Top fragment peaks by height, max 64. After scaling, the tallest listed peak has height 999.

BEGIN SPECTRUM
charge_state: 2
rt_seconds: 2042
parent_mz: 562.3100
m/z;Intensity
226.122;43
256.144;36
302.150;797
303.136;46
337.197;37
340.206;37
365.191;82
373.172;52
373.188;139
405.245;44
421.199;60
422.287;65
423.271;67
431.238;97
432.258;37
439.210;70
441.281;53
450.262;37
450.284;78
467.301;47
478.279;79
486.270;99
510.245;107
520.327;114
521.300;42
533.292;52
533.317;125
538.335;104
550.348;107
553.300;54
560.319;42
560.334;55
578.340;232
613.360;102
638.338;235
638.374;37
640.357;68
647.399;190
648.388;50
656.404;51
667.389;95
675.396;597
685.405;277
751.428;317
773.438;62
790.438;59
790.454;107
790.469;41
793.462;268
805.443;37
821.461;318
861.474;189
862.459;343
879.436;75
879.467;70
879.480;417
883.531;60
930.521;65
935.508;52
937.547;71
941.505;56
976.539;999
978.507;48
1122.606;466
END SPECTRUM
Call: FPQIKAHPW (very high, 99%)
Molecular formula: C56H78N14O11 | Calculated monoisotopic mass: 1122.5974 Da | Mass error: +7.1 ppm | Bonds covered: 7 of 8 | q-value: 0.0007 | Termini: one end was not made by the enzyme | Residues whose order the peaks leave open: P8-W9
Annotation: 302.15: y_2; 439.21: y_3; 510.25: y_4; 638.34: y_5; 751.43: y_6; 879.48: y_7; 976.54: y_8; 373.19: b_3; 486.27: b_4; 685.41: b_6; 421.20: y_3-18; 862.46: y_7-17; 667.39: b_6-18; 805.44: b_7-17; 553.30: precursor-18^2; 337.20: int(KAH); 441.28: int(QIKA); 450.28: int(IKAH); 467.30: int(PQIK); 538.34: int(PQIKA); 675.40: int(PQIKAH)

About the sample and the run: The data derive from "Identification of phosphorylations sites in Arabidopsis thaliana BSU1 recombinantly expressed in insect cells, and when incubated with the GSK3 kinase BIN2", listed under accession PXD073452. In terms of species, the sample is from Arabidopsis thaliana. The peptides come from proteins digested with chymotrypsin.